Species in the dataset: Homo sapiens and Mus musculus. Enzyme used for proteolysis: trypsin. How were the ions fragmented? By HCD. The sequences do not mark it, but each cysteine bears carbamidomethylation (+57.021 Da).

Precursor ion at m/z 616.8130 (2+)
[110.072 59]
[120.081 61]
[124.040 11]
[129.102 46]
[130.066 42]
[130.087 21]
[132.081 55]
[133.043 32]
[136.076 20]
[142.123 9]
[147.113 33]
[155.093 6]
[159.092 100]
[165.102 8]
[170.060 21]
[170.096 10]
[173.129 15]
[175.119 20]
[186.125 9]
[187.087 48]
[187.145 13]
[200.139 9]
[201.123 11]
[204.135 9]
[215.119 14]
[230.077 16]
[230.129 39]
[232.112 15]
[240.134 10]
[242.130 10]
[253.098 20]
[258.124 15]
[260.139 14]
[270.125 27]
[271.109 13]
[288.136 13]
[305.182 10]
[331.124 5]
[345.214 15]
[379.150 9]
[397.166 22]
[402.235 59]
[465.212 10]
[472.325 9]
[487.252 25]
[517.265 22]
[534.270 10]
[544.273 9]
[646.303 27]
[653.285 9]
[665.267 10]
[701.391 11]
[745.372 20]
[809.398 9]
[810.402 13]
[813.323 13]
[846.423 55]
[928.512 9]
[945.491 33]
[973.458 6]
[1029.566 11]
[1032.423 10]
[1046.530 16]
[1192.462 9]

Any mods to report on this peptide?
Modifications to report: none.

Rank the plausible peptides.
WTVTVEDGPTK 99%

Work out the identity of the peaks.
y1 = 147.113; y3 = 345.214; y4 = 402.235; y5 = 517.265; y6 = 646.303; y7 = 745.372; y8 = 846.423; y9 = 945.491; y10 = 1046.530; b2 = 288.136; y1-H2O = 129.102; y1-NH3 = 130.087; b2-H2O = 270.125; a2 = 260.139; immonium W = 159.092

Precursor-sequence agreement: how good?
The error is +2.4 ppm relative to the theoretical m/z of 616.8115.